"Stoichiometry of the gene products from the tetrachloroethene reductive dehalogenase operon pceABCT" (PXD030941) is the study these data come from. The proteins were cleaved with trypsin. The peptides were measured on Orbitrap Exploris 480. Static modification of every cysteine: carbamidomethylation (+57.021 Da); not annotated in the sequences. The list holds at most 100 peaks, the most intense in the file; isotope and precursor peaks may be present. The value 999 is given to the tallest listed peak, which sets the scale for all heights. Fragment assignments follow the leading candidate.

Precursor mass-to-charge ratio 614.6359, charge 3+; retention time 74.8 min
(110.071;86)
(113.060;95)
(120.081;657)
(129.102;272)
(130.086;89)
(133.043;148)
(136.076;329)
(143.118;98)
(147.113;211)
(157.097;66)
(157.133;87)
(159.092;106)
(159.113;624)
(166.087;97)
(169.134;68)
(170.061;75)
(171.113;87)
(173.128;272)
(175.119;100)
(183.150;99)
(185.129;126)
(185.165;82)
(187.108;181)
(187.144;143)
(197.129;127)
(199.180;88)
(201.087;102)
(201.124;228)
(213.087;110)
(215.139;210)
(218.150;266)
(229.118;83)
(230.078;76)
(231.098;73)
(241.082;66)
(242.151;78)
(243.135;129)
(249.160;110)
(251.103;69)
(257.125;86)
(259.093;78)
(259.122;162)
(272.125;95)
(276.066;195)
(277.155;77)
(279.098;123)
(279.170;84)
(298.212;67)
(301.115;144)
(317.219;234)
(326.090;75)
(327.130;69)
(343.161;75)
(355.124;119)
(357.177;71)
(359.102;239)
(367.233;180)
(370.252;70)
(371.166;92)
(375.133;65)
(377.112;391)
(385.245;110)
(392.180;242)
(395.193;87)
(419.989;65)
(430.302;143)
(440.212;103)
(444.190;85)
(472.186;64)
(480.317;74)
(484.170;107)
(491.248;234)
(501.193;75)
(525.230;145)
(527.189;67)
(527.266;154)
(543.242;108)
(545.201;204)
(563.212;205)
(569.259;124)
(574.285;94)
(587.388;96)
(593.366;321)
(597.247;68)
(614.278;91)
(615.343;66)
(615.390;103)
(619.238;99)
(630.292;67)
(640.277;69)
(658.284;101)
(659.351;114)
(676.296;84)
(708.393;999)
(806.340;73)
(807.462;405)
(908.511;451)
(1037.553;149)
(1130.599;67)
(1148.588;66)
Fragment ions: 147.113 [y1] | 218.150 [y2] | 317.219 [y3] | 159.113 [y3++] | 430.302 [y4] | 593.366 [y5] | 708.393 [y6] | 807.462 [y7] | 908.511 [y8] | 1037.553 [y9] | 187.108 [b2] | 563.212 [b5] | 676.296 [b6] | 129.102 [y1-H2O] | 130.086 [y1-NH3] | 201.124 [y2-NH3] | 1148.588 [y10-H2O] | 545.201 [b5-H2O] | 658.284 [b6-H2O] | 359.102 [internal-CDT-H2O] | 375.133 [internal-VCD] | 377.112 [internal-CDT] | 392.180 [internal-DYL] | 491.248 [internal-VDYL] | 133.043 [imm C(cam)] | 136.076 [imm Y]
Proposed peptide: SVCDTIEETVDYLVAK (secure, 99%)
Mods: only the fixed ones
Mass error: +5.1 ppm
Cleavages seen: 12 of 15
Precursor neutral mass: 1840.886 Da
Termini: one end was not made by the enzyme
Order taken from the database: S1-V2, C3-T5